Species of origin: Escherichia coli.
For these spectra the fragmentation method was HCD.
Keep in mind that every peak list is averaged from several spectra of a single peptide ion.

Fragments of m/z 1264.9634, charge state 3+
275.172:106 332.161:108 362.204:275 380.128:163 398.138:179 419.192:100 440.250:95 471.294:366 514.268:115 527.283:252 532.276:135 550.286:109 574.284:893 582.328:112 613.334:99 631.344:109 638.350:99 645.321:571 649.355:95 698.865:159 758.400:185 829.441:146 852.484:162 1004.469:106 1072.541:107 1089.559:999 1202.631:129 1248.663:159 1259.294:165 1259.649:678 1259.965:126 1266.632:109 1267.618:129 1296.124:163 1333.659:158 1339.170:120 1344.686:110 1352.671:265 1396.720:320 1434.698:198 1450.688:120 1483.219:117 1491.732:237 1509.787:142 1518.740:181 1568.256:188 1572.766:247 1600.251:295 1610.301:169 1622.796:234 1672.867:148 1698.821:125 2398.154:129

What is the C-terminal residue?
Residue: lysine (K).

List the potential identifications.
FTTSLVYLSDHGESLGENGIYLHGLPYAIAPDSQK
Match confidence: firm

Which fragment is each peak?
275.172 y2, 362.204 y3, 574.284 y5, 645.321 y6, 758.400 y7, 829.441 y8, 1089.559 y10, 1202.631 y11, 1259.649 y12, 1396.720 y13, 698.865 y13(2+), 1509.787 y14, 1672.867 y15, 1333.659 y25(2+), 1434.698 y27(2+), 1572.766 y29(2+), 550.286 b5, 649.355 b6, 1450.688 b13, 1004.469 b19(2+), 1267.618 b23(2+), 1296.124 b24(2+), 1352.671 b25(2+), 1610.301 b30(2+), 1072.541 y10-NH3, 332.161 b3-H2O, 419.192 b4-H2O, 532.276 b5-H2O, 631.344 b6-H2O, 1259.294 p-NH3(3+), 613.334 internal PYAIAP